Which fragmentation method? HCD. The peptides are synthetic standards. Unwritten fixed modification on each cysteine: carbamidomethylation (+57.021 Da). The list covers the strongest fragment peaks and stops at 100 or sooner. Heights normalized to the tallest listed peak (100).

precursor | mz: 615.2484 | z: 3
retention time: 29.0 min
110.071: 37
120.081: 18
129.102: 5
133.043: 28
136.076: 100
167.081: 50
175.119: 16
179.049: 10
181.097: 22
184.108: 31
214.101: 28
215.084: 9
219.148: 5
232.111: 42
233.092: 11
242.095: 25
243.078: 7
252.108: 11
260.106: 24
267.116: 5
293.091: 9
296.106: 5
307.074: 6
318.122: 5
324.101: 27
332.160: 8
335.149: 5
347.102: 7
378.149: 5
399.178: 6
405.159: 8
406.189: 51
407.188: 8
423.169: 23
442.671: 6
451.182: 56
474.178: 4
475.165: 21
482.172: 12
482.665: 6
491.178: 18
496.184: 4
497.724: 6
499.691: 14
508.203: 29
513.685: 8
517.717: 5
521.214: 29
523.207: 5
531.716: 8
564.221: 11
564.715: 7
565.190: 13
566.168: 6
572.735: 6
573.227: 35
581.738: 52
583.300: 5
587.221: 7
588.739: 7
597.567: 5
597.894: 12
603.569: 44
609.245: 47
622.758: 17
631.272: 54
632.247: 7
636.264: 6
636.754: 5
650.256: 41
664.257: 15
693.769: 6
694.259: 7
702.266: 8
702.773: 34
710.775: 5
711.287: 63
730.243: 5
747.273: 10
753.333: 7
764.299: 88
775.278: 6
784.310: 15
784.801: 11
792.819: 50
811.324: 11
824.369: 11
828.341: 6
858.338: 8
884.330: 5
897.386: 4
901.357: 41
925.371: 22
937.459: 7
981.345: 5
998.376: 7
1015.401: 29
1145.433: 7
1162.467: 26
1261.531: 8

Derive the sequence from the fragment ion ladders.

Precursor: m/z 615.2484; charge: 3+; neutral mass: 1842.723 Da.

Reading from the C-terminal end, the y series starts at water plus a proton (19.018):
y1 175.119: +156.101 = R
y2 335.149: +160.030 = C(+57.02)
y3 406.189: +71.040 = A
y4 521.214: +115.025 = D
y5 650.256: +129.042 = E
y6 764.299: +114.043 = N
y7 901.357: +137.058 = H
y8 1015.401: +114.044 = N
y9 1162.467: +147.066 = F
y10 1261.531: +99.064 = V
The gap from the last y ion to the whole peptide (MH+) is 582.20, which corresponds to a gap, not read here

b ions in order from the N-terminus, measured from a proton (1.007):
b2 260.106: +259.099 = a gap (could be C(+57.02) + V, or M + Q, in either order)
b3 423.169: +163.063 = Y

Joining the ladders at b 423.169 and y 1261.531: 160.04 = C(+57.02)

The steps fix <259.099>YCVFNHNEDACR, where a mass stands for residues that they leave open.

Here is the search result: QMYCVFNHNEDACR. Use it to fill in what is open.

259.099 = QM (calculated 259.099)
The peptide's calculated mass is 1842.724 Da.

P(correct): 99%
Peaks accounted for:
- immonium H, 110.071
- immonium F, 120.081
- immonium C(cam), 133.043
- immonium Y, 136.076
- y1, 175.119
- a2, 232.111
- b2-H2O, 242.095
- b2-NH3, 243.078
- y4-H2O 2+, 252.108
- b2, 260.106
- internal YC-CO, 296.106
- y2-NH3, 318.122
- internal YC, 324.101
- y2, 335.149
- internal DAC, 347.102
- internal FNH, 399.178
- b3-H2O, 405.159
- y3, 406.189
- b3, 423.169
- y7-NH3 2+, 442.671
- y7 2+, 451.182
- y8-NH3 2+, 499.691
- y8 2+, 508.203
- y4, 521.214
- b8-H2O 2+, 531.716
- b4-H2O, 565.190
- b4-NH3, 566.168
- y9-H2O 2+, 572.735
- y9-NH3 2+, 573.227
- y9 2+, 581.738
- b9-H2O 2+, 588.739
- precursor-H2O 3+, 609.245
- y10-NH3 2+, 622.758
- y10 2+, 631.272
- y5-H2O, 632.247
- y5, 650.256
- b5-H2O, 664.257
- y11-NH3 2+, 702.773
- b11-H2O 2+, 710.775
- y11 2+, 711.287
- y6-NH3, 747.273
- y6, 764.299
- y12-NH3 2+, 784.310
- y12 2+, 792.819
- b6-H2O, 811.324
- y13 2+, 858.338
- y7-NH3, 884.330
- y7, 901.357
- b7-H2O, 925.371
- y8-NH3, 998.376
- y8, 1015.401
- y9-NH3, 1145.433
- y9, 1162.467
- y10, 1261.531